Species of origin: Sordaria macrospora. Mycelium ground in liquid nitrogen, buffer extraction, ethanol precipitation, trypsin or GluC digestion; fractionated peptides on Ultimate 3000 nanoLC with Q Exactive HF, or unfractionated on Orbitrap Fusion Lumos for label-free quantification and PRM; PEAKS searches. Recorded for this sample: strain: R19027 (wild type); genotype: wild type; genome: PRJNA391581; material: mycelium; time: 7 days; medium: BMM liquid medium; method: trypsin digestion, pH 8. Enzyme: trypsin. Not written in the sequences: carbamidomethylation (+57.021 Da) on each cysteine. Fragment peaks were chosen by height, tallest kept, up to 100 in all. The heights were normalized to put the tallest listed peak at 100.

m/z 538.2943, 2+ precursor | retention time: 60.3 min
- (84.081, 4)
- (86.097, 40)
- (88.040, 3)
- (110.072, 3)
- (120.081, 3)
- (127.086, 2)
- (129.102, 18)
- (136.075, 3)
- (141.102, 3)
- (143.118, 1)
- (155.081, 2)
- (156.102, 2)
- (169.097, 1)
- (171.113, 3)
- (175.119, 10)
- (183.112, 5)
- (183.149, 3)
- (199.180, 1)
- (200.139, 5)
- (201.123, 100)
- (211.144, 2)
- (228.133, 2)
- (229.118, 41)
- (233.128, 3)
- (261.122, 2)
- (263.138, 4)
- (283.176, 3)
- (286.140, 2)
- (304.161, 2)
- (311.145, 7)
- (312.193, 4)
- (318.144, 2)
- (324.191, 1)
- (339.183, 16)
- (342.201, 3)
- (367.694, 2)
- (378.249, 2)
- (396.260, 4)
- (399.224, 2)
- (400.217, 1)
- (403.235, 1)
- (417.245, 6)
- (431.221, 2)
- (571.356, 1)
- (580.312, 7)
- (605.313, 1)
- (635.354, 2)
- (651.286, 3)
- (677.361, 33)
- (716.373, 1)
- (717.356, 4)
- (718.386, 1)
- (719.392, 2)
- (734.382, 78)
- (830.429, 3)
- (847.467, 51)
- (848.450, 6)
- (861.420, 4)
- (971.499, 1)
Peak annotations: {"175.119": "y1 +R", "304.161": "y2 +E", "417.245": "y3 +L", "580.312": "y4 +Y", "677.361": "y5 +P", "339.183": "y5^2", "734.382": "y6 +G", "367.694": "y6^2", "847.467": "y7 +L", "229.118": "b2 +DI", "342.201": "b3 +L", "399.224": "b4 +G", "400.217": "y3-NH3", "716.373": "y6-H2O", "717.356": "y6-NH3", "324.191": "b3-H2O", "88.040": "a1", "201.123": "a2", "127.086": "int GP-CO", "143.118": "int LG-CO", "155.081": "int GP", "171.113": "int LG", "233.128": "int PY-CO", "261.122": "int PY", "318.144": "int GPY", "86.097": "immonium L/I", "136.075": "immonium Y"}
Top hit: DILGPYLER [99%]
Monoisotopic mass: 1074.5710 Da; Matched intensity: 80%; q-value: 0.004; Source protein: VWFA domain-containing protein (SMACR_07235, A0A8S8ZRC7); Location: 191-199; Taxon: Sordaria macrospora; Neutral mass: 1074.574 Da